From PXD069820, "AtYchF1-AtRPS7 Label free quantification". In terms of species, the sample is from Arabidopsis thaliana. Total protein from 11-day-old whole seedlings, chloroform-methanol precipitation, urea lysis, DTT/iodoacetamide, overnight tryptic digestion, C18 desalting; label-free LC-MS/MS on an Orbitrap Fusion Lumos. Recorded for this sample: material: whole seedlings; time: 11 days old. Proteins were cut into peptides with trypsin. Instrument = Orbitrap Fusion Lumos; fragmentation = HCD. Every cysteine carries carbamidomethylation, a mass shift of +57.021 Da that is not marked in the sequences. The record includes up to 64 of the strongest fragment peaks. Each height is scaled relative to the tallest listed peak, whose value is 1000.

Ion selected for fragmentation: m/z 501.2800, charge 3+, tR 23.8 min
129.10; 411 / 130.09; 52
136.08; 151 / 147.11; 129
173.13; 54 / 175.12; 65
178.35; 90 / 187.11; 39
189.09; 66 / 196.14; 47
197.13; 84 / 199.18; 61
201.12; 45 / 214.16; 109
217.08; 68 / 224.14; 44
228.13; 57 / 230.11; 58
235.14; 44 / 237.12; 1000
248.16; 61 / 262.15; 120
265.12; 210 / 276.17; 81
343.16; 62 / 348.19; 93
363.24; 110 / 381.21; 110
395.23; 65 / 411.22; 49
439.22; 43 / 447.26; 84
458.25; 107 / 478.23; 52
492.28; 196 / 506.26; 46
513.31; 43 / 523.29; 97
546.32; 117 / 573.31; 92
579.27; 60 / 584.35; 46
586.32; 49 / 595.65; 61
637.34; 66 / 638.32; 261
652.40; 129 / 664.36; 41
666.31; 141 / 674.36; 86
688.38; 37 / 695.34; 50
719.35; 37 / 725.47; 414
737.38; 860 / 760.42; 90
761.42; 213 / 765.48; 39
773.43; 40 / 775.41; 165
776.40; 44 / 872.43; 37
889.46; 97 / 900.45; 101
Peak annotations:
175.12,y1 +R
262.15,y2 +S
478.23,y4 +TD
579.27,y5 +T
666.31,y6 +S
652.40,b6
765.48,b7 +L
664.36,b13++
197.13,b4-NH3++
Peptide matches:
#1 LAKPEILASTTDSR (prob. 90%)
Modified residues: none; Elemental formula: C64H112N18O23; Calculated monoisotopic mass: 1500.8148 Da; Mass error: +2.3 ppm; Cleavages seen: 7 of 13; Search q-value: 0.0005; Observed mass: 1500.818 Da; Order taken from the database: L1-I6, T11-D12
Likely co-fragmented peptide: TYVDQFTK (2+), giving y1 147.11, y2 248.16, b2 265.12, y3 395.23, y4 523.29, y5 638.32, y6 737.38, y7 900.45